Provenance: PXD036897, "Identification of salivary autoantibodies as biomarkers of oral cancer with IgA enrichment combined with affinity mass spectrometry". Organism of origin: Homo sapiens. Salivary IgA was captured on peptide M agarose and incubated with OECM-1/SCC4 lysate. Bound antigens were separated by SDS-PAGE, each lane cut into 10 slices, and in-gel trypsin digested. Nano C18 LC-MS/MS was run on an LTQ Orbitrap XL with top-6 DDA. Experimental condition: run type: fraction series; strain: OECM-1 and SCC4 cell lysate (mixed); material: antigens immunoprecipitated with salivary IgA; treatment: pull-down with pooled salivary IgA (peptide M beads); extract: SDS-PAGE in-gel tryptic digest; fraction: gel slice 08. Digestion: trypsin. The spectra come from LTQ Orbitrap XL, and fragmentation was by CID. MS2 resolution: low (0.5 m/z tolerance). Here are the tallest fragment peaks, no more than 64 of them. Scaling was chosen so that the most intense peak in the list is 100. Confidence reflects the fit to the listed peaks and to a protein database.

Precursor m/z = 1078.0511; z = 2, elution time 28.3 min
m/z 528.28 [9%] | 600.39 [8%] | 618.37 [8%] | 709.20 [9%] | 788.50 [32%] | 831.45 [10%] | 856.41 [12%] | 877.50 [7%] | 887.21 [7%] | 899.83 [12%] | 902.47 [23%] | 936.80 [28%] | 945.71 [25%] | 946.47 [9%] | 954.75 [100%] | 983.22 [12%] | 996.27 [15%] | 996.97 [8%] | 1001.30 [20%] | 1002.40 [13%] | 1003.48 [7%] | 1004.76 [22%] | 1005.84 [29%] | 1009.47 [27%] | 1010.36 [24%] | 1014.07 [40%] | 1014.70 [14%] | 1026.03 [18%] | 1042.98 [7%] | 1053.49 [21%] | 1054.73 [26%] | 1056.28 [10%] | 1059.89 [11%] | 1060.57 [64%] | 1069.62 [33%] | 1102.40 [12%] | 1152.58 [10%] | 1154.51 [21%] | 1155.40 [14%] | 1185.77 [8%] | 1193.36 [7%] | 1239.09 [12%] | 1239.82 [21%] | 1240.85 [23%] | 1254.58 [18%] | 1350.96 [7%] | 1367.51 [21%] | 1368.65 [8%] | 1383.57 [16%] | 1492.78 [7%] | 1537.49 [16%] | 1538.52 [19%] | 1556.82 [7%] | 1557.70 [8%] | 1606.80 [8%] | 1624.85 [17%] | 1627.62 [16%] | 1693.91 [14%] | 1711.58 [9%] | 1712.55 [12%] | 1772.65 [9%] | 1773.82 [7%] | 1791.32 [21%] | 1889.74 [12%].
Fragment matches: 618.37 y6, 788.50 y8, 1053.49 y10, 1154.51 y11, 1556.82 y14, 1627.62 y15, 528.28 b4, 902.47 b7, 1102.40 b9, 1239.82 b10, 1367.51 b11, 1624.85 b14, 954.75 b17++, 600.39 y6-H2O, 887.21 y16-H2O++, 1606.80 b14-H2O, 1693.91 b15-H2O, 945.71 y17++ or b17-H2O++, 1889.74 y17 or b17-H2O, 1155.40 y11 isotope, 1368.65 b11 isotope, 1557.70 y14 isotope
Best hit: HKVYAC[Propionamide]EVTHQGLSSPVTK
Probability correct: 70%
Measured neutral mass: 2154.088 Da